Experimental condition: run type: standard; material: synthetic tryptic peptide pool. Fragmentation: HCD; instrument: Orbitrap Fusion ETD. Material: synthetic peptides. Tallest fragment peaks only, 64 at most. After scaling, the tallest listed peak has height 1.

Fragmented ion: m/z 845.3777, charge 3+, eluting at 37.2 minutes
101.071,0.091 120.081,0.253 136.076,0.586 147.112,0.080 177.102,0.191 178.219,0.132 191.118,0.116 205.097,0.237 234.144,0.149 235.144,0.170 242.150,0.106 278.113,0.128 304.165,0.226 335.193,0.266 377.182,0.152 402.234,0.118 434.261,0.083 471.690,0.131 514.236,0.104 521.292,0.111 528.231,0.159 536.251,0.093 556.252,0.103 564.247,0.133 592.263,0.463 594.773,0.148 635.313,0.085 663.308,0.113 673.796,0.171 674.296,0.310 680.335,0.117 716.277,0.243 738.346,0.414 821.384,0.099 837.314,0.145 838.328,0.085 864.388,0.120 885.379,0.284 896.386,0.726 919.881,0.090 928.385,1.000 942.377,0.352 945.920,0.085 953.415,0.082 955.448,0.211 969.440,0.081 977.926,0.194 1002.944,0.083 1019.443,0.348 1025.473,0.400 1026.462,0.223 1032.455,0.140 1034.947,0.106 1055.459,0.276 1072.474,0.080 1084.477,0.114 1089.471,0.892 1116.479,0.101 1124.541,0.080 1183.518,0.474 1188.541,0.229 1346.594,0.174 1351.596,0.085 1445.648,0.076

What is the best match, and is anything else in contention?
1. AFAEHC(+57.02)PELQYVGFM(+15.99)GC(+57.02)SVTSK (prob. 99%)

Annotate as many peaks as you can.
[(101.071, "imm(Q)"), (120.081, "imm(F)"), (136.076, "imm(Y)"), (147.112, "y1"), (177.102, "GF-CO internal"), (191.118, "a2"), (205.097, "GF internal"), (234.144, "y2"), (242.150, "LQ internal"), (304.165, "VGF internal"), (335.193, "y3"), (434.261, "y4"), (471.690, "b8^2"), (521.292, "y5"), (528.231, "b9^2"), (556.252, "b5"), (592.263, "b10^2"), (594.773, "y11^2"), (663.308, "y6-H2O"), (673.796, "b11^2"), (716.277, "b6"), (738.346, "y7"), (821.384, "y8-CH4SO"), (885.379, "y8"), (942.377, "b8"), (1025.473, "y10-CH4SO"), (1026.462, "y10-CH4SO+i"), (1032.455, "y9"), (1055.459, "b9"), (1089.471, "y10"), (1124.541, "y11-CH4SO"), (1183.518, "b10"), (1188.541, "y11"), (1346.594, "b11"), (1351.596, "y12"), (1445.648, "b12")]

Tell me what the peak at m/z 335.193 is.
At m/z 335.193 the ion is y3, which denotes the last 3 residues (TSK), charge 1+.

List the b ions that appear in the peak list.
b5, b6, b8, b9, b10, b11 and b12.

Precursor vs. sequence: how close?
Expected m/z 845.3765; deviation +1.4 ppm.